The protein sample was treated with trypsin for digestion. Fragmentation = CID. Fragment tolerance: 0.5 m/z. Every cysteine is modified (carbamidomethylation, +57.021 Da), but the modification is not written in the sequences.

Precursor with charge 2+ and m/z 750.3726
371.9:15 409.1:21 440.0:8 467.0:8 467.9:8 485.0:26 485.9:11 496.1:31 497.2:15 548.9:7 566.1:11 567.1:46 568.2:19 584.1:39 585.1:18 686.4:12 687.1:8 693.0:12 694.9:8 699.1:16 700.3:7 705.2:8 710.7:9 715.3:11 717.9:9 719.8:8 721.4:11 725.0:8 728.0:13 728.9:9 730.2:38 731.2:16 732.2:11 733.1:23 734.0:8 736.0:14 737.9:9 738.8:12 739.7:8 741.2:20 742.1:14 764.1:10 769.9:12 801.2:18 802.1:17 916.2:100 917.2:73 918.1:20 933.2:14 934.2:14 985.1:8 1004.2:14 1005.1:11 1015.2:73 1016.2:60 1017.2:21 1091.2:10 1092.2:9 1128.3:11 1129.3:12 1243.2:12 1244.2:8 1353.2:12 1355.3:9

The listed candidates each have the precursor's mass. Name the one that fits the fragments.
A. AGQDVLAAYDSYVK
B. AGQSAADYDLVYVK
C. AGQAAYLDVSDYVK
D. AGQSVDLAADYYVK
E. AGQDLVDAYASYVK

E, namely AGQDLVDAYASYVK. b and y ions matched in the spectrum: 12 for A, 9 for B, 7 for C, 8 for D and 19 for E.

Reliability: very strong
Annotated peaks: b4 (371.9) | y3 (409.1) | b5-H2O (467.0) | b5-NH3 (467.9) | b5 (485.0) | b5 M+1 (485.9) | y4 (496.1) | b6-H2O (566.1) | y5 (567.1) | y5 M+1 (568.2) | b6 (584.1) | b6 M+1 (585.1) | y12²⁺ (686.4) | b7 (699.1) | b7 M+1 (700.3) | y6 (730.2) | y6 M+1 (731.2) | p-H2O²⁺ (741.2) | y7 (801.2) | y8 (916.2) | y8 M+1 (917.2) | b9 (933.2) | b10 (1004.2) | b10 M+1 (1005.1) | y9 (1015.2) | y9 M+1 (1016.2) | b11 (1091.2) | y10 (1128.3)